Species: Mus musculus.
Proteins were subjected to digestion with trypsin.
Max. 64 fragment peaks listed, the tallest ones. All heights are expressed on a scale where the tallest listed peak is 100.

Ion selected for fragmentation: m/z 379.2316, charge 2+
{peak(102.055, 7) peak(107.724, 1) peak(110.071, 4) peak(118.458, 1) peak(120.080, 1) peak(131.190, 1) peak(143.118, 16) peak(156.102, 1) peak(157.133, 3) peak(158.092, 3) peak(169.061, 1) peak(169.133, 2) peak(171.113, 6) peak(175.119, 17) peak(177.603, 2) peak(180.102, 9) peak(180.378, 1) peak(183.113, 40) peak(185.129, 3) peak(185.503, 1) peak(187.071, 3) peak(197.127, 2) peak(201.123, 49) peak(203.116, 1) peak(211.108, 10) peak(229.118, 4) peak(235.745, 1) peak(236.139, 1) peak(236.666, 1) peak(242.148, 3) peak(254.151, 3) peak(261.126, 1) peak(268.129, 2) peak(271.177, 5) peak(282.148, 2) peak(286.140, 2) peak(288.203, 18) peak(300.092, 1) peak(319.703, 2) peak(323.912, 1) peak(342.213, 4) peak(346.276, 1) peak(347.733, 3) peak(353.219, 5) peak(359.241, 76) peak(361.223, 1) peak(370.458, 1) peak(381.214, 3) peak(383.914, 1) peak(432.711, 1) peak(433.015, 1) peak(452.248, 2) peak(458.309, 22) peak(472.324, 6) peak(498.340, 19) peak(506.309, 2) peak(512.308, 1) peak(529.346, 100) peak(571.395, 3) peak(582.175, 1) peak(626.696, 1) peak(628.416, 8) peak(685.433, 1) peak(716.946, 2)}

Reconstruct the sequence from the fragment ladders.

The precursor sits at m/z 379.2316 with charge 2+, so the neutral mass is 756.449 Da.

y series read C-terminus first; origin at water plus a proton (19.018):
y1 175.119: +156.101 = R
y2 288.203: +113.084 = L/I
y3 359.241: +71.038 = A
y4 472.324: +113.083 = L/I
y5 529.346: +57.022 = G
y6 628.416: +99.070 = V
Step from the last y ion to MH+: 129.04 = E

Series: b; read from: N-terminus; start: a proton (1.007):
b2 229.118: +228.111 = a gap (could be D + L/I, or E + V, or M + P, in either order)
b3 286.140: +57.022 = G

Peptide: EVGLAIR | calculated mass: 756.449 Da. The mass differences alone cannot distinguish L from I.

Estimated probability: 99%
Fragment assignments:
175.119  y1
288.203  y2
359.241  y3
472.324  y4
236.666  y4++
529.346  y5
628.416  y6
229.118  b2
286.140  b3
158.092  y1-NH3
271.177  y2-NH3
342.213  y3-NH3
211.108  b2-H2O
268.129  b3-H2O
381.214  b4-H2O
452.248  b5-H2O
102.055  a1
201.123  a2
143.118  int. GL-CO
157.133  int. LA-CO
171.113  int. GL
185.129  int. LA
242.148  int. GLA